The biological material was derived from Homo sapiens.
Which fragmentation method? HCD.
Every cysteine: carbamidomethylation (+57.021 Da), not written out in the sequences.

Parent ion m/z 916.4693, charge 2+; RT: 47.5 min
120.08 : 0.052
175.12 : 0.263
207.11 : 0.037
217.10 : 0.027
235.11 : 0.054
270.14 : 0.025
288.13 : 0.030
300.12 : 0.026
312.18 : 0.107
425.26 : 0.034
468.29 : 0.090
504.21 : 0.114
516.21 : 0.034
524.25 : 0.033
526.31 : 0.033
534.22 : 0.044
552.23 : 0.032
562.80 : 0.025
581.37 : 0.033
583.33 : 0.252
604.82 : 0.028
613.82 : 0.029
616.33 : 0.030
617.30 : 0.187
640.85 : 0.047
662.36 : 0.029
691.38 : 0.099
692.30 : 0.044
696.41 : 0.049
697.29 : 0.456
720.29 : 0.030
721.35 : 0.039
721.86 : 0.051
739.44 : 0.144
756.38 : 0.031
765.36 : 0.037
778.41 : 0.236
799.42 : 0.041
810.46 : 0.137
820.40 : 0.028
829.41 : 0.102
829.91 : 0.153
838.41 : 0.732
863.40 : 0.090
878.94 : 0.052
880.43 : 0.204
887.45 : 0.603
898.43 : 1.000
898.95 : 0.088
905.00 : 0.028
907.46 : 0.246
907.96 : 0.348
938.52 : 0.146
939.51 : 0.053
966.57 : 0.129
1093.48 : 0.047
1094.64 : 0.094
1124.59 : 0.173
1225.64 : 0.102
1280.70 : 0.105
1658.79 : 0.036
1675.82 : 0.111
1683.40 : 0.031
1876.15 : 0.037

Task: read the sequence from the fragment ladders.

The neutral mass is 1830.924 Da for the 2+ precursor at m/z 916.4693.

y ladder from the C-terminus, baseline water + proton = 19.018:
y1 175.12: +156.10 = R
y2 312.18: +137.06 = H
y3 425.26: +113.08 = L/I
y4 526.31: +101.05 = T
y5 583.33: +57.02 = G
y6 696.41: +113.08 = L/I
y7 810.46: +114.05 = N
y8 938.52: +128.06 = Q
y9 1124.59: +186.07 = W
y10 1225.64: +101.05 = T
y? 1675.82: +450.18 = a gap (residues unknown)
Last y -> MH+ (whole peptide): 156.11 = R

Reading, N- to C-terminus: R[gap 450.18]TWQNLGTLHR (unresolved stretches are given as masses). L stands for leucine or isoleucine, which have the same mass.

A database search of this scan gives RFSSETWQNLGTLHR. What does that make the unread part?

The gap of 450.18 is FSSE, calculated 450.175.
Its calculated mass is 1830.913 Da, and the precursor gives 1830.924.

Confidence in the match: probable
Annotated peaks: 120.08 (F immonium), 175.12 (y1), 207.11 (internal-FS-CO), 235.11 (internal-FS), 288.13 (internal-TW), 312.18 (y2), 425.26 (y3), 526.31 (y4), 562.80 (y9++), 583.33 (y5), 604.82 (y10-NH3++), 696.41 (y6), 721.35 (y12++), 810.46 (y7), 820.40 (b14-H2O++), 829.41 (b14++), 829.91 (y14-NH3++), 838.41 (y14++), 907.46 (p-H2O++), 907.96 (p-H2O++ M+1), 938.52 (y8), 1124.59 (y9), 1225.64 (y10), 1658.79 (y14-NH3), 1675.82 (y14)